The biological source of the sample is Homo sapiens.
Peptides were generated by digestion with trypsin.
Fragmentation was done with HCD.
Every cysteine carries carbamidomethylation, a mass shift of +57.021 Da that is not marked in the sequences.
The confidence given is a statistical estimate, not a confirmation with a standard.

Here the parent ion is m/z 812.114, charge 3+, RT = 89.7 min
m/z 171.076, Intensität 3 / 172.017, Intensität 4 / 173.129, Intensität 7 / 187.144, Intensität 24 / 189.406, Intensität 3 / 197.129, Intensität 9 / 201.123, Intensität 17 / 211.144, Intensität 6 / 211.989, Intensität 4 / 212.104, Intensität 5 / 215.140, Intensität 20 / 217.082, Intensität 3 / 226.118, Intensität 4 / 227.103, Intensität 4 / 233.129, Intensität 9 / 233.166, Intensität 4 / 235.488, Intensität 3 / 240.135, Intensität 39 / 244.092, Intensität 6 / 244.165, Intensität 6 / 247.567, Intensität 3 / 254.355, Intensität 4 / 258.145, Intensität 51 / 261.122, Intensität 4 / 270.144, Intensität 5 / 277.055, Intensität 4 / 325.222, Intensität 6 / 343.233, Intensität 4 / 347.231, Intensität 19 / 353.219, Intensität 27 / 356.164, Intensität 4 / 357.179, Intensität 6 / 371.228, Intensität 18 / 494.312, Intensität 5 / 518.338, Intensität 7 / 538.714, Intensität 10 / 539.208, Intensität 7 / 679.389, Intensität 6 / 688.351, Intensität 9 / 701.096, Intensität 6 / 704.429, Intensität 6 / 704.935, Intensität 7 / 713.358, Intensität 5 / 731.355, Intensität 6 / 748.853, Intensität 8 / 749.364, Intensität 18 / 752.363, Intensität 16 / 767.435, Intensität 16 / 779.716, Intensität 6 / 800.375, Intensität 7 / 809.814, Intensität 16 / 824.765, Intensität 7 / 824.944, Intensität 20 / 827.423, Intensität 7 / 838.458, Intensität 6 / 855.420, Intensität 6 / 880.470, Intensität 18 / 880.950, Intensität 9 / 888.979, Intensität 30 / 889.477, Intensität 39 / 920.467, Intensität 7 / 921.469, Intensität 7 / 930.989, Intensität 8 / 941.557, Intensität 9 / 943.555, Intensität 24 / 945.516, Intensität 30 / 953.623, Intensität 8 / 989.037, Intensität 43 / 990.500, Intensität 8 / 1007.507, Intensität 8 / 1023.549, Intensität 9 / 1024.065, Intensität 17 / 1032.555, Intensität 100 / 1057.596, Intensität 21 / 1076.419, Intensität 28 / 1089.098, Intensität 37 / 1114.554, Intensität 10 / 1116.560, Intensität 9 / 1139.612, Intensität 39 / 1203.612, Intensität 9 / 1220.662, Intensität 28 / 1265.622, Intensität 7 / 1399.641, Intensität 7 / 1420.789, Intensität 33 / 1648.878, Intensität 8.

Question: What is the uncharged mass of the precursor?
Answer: 2433.320 Da, where the mass equals 3 times (m/z − 1.00728).

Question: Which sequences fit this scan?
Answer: (+43.01)-ITISSLQDLSIYNPERTITVK, 0.99

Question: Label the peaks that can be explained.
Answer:
1032.555	y18²⁺
258.145	b2
989.037	y17²⁺
1139.612	y20²⁺
889.477	y15²⁺ M+1
240.135	b2-H2O
1089.098	y19²⁺
1420.789	y12
945.516	y16²⁺
888.979	y15²⁺
1220.662	y10
353.219	b3-H2O
187.144	int. TI-CO
943.555	y8
1057.596	y9
215.140	int. TI
824.944	y14²⁺
347.231	y3
371.228	b3
880.470	y15-NH3²⁺
201.123	int. IS
767.435	y13²⁺
1023.549	y18-H2O²⁺
197.129	int. TI-H2O
1648.878	y14
173.129	int. IS-CO
244.092	int. QD
357.179	int. LQD
212.104	int. NP
343.233	a3
227.103	int. PE

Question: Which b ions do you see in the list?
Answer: b2 and b3.

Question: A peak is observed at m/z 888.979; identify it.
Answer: The peak at m/z 888.979 is the ion y15²⁺, which here means the last 15 residues (QDLSIYNPERTITVK), charge 2+.